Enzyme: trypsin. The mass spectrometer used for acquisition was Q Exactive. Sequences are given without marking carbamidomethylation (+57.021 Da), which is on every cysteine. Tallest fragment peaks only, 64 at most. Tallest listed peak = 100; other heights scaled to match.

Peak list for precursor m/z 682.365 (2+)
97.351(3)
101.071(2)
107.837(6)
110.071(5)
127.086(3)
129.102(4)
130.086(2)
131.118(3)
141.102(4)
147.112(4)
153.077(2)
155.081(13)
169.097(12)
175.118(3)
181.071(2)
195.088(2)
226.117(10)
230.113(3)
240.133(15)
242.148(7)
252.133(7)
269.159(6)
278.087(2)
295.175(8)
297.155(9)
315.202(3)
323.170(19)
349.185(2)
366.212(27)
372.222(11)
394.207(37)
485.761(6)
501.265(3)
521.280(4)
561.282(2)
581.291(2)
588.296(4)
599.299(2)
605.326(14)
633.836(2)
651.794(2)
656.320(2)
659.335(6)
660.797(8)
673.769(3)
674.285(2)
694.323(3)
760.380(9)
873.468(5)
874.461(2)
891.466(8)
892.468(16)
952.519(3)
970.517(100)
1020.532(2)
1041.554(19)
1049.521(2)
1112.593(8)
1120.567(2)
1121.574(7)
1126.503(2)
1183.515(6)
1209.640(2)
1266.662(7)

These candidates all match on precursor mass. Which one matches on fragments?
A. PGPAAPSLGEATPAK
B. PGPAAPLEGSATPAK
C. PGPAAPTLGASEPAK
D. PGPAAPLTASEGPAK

D, sequence PGPAAPLTASEGPAK. Looking at matched b and y ions, we get 17 for A, 18 for B, 18 for C and 22 for D.

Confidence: 0.99
Annotated peaks:
* 127.086 = a2
* 129.102 = y1-H2O
* 130.086 = y1-NH3
* 141.102 = int. PA-CO
* 147.112 = y1
* 155.081 = b2
* 169.097 = int. PA
* 226.117 = int. GPA
* 240.133 = int. PAA
* 252.133 = b3
* 295.175 = a4
* 297.155 = int. GPAA
* 315.202 = y3
* 323.170 = b4
* 366.212 = a5
* 372.222 = y4
* 394.207 = b5
* 485.761 = y10++
* 501.265 = y5
* 521.280 = y11++
* 588.296 = y6
* 599.299 = int. PLTASE
* 605.326 = y13++
* 633.836 = y14++
* 659.335 = y7
* 760.380 = y8
* 873.468 = y9
* 970.517 = y10
* 1041.554 = y11
* 1049.521 = b12
* 1112.593 = y12
* 1209.640 = y13
* 1266.662 = y14